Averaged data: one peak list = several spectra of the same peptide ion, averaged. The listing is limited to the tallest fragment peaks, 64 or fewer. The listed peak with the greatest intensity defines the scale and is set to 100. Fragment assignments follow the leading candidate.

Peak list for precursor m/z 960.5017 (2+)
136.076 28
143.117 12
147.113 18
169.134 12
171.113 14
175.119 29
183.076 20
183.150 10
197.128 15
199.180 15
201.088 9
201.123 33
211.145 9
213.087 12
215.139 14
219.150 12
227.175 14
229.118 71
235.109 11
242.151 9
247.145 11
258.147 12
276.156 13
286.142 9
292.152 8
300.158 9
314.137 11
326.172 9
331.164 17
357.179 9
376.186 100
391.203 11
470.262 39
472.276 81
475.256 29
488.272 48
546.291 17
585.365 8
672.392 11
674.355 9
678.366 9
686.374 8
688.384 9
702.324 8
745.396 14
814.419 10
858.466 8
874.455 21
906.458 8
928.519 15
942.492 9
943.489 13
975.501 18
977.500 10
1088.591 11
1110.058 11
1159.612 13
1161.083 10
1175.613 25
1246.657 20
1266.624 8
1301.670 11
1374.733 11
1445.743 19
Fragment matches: {"y1": 147.113, "y2": 276.156, "y4": 472.276, "y5": 585.365, "y6": 672.392, "y8": 874.455, "y9": 975.501, "y10": 1088.591, "y11": 1175.613, "y12": 1246.657, "y13": 1374.733, "y14": 1445.743, "b2": 229.118, "b3": 376.186, "b4": 475.256, "b5": 546.291, "b6": 674.355, "b7": 745.396, "y2-H2O": 258.147, "b8-H2O": 814.419, "a2": 201.123, "internal VA-CO": 143.117, "internal PV-CO": 169.134, "internal VA": 171.113, "internal LP-CO": 183.150, "internal PV": 197.128, "internal LP": 211.145, "internal LT": 215.139, "internal FV-CO": 219.150, "internal FV": 247.145, "internal PVE": 326.172}
Rank 1: DLFVAQASLTGE(+15.99)SLPVEK
Match confidence: 99%
Next best: none in contention
Modified residues: oxidation on E12 | Calculated mass: 1918.9888 Da | Protein: Magnesium-transporting ATPase, P-type 1 (mgtA, P0ABB8) | Residues whose order the peaks leave open: D1-L2, G11-E12, P15-V16

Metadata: Species sampled: Escherichia coli. The fragmentation method was HCD.